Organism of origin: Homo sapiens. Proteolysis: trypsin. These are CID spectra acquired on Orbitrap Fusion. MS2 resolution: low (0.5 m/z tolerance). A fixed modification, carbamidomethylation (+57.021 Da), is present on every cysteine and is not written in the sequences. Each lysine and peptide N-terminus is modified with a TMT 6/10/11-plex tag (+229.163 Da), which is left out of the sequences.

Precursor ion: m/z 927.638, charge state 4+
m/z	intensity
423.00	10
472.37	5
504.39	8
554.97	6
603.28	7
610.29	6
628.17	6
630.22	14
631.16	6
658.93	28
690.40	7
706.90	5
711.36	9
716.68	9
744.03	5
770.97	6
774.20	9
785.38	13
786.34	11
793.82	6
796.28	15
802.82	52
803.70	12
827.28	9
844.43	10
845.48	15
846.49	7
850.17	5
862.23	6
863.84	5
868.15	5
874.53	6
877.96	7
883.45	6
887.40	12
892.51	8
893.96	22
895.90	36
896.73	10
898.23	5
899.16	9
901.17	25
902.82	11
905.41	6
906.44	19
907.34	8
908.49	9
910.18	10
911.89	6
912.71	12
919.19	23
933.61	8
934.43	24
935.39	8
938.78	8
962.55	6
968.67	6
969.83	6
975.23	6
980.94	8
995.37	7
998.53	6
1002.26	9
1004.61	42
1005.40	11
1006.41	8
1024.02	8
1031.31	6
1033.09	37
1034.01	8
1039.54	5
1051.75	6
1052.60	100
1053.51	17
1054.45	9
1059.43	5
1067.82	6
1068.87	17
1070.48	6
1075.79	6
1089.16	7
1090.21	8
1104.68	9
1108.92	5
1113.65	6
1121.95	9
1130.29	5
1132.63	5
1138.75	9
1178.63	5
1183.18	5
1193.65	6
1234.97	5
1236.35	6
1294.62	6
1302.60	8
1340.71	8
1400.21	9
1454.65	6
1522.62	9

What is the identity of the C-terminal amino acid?
Arginine, R.

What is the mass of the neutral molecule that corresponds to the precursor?
In daltons, 3706.523, from (m/z − 1.00728) × 4.

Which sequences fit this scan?
1. DLLGCRPCDCDVGGALDPQCDEGTGQCHCR, probability 99%

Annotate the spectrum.
1052.60	b17++
802.82	y13++
658.93	b9++
796.28	b11++
902.82	b14++
1104.68	y9+
1121.95	y29+++
938.78	b15++
980.94	y17++
1302.60	b21++

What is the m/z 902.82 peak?
The signal at m/z 902.82 is annotated b14++: the first 14 residues (DLLGCRPCDCDVGG), charge 2+.

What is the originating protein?
Laminin subunit beta-2 (LAMB2, P55268), residues 515 to 544.

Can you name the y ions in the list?
y9, y13, y17 and y29.